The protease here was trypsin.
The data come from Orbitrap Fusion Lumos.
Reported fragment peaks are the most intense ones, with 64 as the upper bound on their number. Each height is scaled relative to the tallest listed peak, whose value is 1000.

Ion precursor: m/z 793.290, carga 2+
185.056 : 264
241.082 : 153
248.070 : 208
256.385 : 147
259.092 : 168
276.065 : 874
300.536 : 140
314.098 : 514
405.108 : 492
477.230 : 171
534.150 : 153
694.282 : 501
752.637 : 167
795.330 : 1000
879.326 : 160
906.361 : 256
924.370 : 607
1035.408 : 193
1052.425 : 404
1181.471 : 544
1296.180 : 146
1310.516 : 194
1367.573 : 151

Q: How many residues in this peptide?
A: Residues: 13.

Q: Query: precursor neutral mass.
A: The neutral mass is 1584.565 Da, from (m/z − 1.00728) × 2.

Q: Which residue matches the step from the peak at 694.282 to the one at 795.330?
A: Subtraction gives 101.048, which matches the residue mass of threonine (T) (101.048).

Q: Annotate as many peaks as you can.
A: y4 477.230 | y6 +GC(+57.02) 694.282 | y7 +T 795.330 | y8 +E 924.370 | y9 +Q 1052.425 | y10 +E 1181.471 | y11 +E 1310.516 | b2 +DC(+57.02) 276.065 | b3 +E 405.108 | b4 +E 534.150 | y8-H2O 906.361 | y9-NH3 1035.408 | a2 248.070 | internal EE-H2O 241.082 | internal EE 259.092

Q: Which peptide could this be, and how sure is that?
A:
- DC(+57.02)EEQETGC(+57.02)NSEK: 0.99

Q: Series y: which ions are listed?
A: y4, y6, y7, y8, y9, y10 and y11.